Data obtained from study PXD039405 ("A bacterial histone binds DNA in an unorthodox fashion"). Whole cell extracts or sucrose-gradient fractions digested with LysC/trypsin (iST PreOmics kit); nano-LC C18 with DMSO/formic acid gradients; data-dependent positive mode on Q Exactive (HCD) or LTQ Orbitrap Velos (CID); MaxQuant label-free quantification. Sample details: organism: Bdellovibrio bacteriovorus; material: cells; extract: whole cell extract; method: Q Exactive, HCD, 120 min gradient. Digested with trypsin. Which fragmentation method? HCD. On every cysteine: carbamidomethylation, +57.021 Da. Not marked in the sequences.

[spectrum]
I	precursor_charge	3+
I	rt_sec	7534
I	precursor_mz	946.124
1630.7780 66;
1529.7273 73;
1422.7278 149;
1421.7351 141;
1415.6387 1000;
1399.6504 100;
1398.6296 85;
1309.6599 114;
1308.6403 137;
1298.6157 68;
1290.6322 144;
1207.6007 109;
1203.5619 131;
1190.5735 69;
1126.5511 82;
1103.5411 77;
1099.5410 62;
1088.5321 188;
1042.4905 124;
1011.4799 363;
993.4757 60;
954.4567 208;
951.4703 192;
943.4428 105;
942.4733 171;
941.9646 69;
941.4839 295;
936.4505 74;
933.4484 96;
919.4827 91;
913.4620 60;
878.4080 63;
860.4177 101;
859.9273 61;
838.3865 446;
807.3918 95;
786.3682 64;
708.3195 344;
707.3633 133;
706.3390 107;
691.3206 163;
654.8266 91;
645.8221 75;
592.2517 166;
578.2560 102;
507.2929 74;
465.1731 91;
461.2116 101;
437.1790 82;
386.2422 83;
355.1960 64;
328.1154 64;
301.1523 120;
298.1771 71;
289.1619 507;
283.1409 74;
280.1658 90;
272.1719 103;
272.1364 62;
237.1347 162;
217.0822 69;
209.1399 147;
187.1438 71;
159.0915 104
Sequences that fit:
1) KGDIYETFGPVTIPDDHLFVMGDNR: high
Molecular formula: C127H190N32O40S
Monoisotopic mass: 2835.3538 Da
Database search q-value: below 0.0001
From protein: Signal peptidase I (B9G79_14255, A0A1Z3NB23)
Location: 185-209
Order taken from the database: K1-D3, I4-E6, P10-V11, P14-D15, G22-D23, N24-R25
Fragment assignments: y2-NH3 272.1364 | PVT-H2O internal 280.1658 | b3-H2O 283.1409 | y2 289.1619 | PVT internal 298.1771 | b3 301.1523 | PDD internal 328.1154 | GPVT internal 355.1960 | y4 461.2116 | PDDH internal 465.1731 | PDDHL internal 578.2560 | y5 592.2517 | b12-H2O++ 645.8221 | b12++ 654.8266 | y6 691.3206 | b6 706.3390 | y12++ 708.3195 | b7 807.3918 | y7 838.3865 | y16++ 913.4620 | y8-H2O 933.4484 | b8-H2O 936.4505 | y17++ 941.9646 | b17++ 943.4428 | y8 951.4703 | b8 954.4567 | b9-H2O 993.4757 | b9 1011.4799 | y9 1088.5321 | b11-NH3 1190.5735 | y10 1203.5619 | b11 1207.6007 | b12-H2O 1290.6322 | b12 1308.6403 | y12-NH3 1398.6296 | y12 1415.6387 | b13 1421.7351 | b13 M+1 1422.7278